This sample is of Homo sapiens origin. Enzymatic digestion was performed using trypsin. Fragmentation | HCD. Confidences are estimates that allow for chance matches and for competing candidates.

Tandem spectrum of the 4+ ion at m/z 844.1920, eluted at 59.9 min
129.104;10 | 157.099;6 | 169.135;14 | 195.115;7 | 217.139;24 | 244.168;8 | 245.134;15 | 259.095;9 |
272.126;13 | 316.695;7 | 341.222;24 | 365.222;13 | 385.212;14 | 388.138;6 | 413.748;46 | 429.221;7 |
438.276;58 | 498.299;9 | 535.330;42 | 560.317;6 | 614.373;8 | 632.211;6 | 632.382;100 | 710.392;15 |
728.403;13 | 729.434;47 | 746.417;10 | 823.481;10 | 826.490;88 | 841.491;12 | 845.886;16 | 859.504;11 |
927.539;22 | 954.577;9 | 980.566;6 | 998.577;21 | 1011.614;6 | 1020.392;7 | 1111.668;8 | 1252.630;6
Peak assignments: 244.17 = y2 +PK | 341.22 = y3 +P | 438.28 = y4 +P | 535.33 = y5 +P | 632.38 = y6 +P | 316.70 = y6++ | 729.43 = y7 +P | 365.22 = y7++ | 826.49 = y8 +P | 413.75 = y8++ | 927.54 = y9 +T | 998.58 = y10 +A | 1111.67 = y11 +I | 245.13 = b2 +IM | 560.32 = b5 +TTL | 746.42 = b7 +SV | 859.50 = b8 +L | 129.10 = y1-H2O | 980.57 = y10-H2O | 429.22 = b4-H2O | 728.40 = b7-H2O | 841.49 = b8-H2O | 954.58 = b9-H2O | 217.14 = a2 | 157.10 = internal GV | 195.12 = internal PP | 259.10 = internal EE | 272.13 = internal GVD | 385.21 = internal LGVD | 388.14 = internal EEE
Leading candidate: IMTTLSVLLGVDLGSMDEEEEIATPPPPPPPK
Chance of being right: 0.90
Other contenders: none
Formula: C150H245N33O50S2; Organism: Homo sapiens; Measured neutral mass: 3372.739 Da